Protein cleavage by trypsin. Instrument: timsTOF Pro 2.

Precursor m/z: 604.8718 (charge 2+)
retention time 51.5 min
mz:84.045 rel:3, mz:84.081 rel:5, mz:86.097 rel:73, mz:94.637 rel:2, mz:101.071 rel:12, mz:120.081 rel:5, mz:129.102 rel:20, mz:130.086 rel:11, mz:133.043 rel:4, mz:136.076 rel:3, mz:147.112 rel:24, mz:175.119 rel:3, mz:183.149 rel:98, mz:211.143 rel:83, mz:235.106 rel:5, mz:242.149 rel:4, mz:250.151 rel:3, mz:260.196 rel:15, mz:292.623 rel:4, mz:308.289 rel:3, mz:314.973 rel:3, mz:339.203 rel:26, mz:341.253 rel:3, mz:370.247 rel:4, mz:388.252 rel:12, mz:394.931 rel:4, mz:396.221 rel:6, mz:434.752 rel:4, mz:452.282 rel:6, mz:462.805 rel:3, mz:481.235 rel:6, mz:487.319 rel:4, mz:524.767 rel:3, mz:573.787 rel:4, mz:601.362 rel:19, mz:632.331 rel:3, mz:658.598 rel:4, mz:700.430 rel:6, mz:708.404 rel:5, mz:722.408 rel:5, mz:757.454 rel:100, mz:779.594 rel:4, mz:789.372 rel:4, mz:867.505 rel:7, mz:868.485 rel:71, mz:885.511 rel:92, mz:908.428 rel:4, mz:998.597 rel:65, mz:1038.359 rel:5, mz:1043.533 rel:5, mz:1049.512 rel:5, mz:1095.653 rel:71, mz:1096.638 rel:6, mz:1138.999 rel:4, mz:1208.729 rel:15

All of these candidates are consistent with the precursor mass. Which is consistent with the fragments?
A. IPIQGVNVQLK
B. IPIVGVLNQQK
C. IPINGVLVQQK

A: IPIQGVNVQLK. Matching b and y ions: 13 for A, 5 for B and 5 for C.

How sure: firm, 99%
Annotation:
757.454	y7
183.149	a2
885.511	y8
211.143	b2
86.097	immonium L/I
1095.653	y10
868.485	y8-NH3
998.597	y9
339.203	PIQ internal
147.112	y1
129.102	y1-H2O
601.362	y5
260.196	y2
1208.729	p
101.071	immonium Q
388.252	y3
130.086	y1-NH3
700.430	y6
396.221	PIQG internal
452.282	b4
84.081	immonium K-NH3
722.408	b7
487.319	y4
242.149	IQ internal
434.752	y8-NH3++
84.045	immonium Q-NH3